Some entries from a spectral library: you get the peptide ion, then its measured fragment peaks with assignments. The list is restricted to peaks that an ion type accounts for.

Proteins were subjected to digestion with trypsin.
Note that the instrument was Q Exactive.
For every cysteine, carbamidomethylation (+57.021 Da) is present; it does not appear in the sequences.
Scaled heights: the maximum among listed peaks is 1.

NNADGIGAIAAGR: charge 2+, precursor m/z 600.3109
    86.0969; 1.000 imm. L/I
    87.0558; 0.071 a1
    175.1192; 0.062 y1
    212.0669; 0.090 b2-NH3
    229.0933; 0.144 b2
    242.1501; 0.169 int(IGA)
    283.1038; 0.070 b3-NH3
    300.1312; 0.052 b3
    374.2147; 0.071 y4
    487.3000; 0.050 y5
    558.3364; 0.051 y6
    615.3591; 0.603 y7
    728.4447; 0.073 y8
    785.4630; 0.346 y9
    900.4905; 0.302 y10
    971.5278; 0.135 y11
Est. probability: 99%

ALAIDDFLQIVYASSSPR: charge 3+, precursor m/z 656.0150
    157.1338; 0.204 a2
    175.1190; 0.026 y1
    185.1286; 0.193 b2
    201.1235; 0.056 int(ID-CO)
    207.1129; 0.025 int(YA-CO)
    229.1187; 0.025 int(ID)
    235.1077; 0.031 int(YA)
    235.1445; 0.013 int(VY-CO)
    242.1497; 0.043 int(LQ)
    255.1452; 0.107 y2-NH3
    256.1658; 0.089 b3
    263.1032; 0.014 int(DF)
    263.1399; 0.021 int(VY)
    272.1718; 0.042 y2
    300.1559; 0.020 int(AID)
    342.1780; 0.025 y3-NH3
    344.1462; 0.024 int(IDD)
    359.2038; 0.032 y3
    376.1885; 0.013 int(DFL)
    378.1299; 0.076 int(DDF)
    389.2195; 0.013 int(FLQ)
    415.1837; 0.017 int(AIDD)
    446.2366; 0.088 y4
    491.2147; 0.056 int(IDDF)
    516.2416; 0.014 y5-NH3
    533.2679; 0.378 y5
    586.2946; 0.027 y6-H2O
    599.3046; 0.018 b6
    604.3051; 0.402 y6
    718.3760; 0.018 a7
    728.3589; 0.035 b7-H2O
    746.3713; 0.160 b7
    749.3563; 0.055 y7-H2O
    767.3690; 1.000 y7
    848.4276; 0.011 y8-H2O
    859.4553; 0.061 b8
    866.4368; 0.472 y8
    979.5216; 0.235 y9
    987.5133; 0.139 b9
    1090.5518; 0.015 y10-NH3
    1100.6006; 0.017 b10
    1107.5834; 0.122 y10
    1220.6587; 0.035 y11
Est. probability: 99%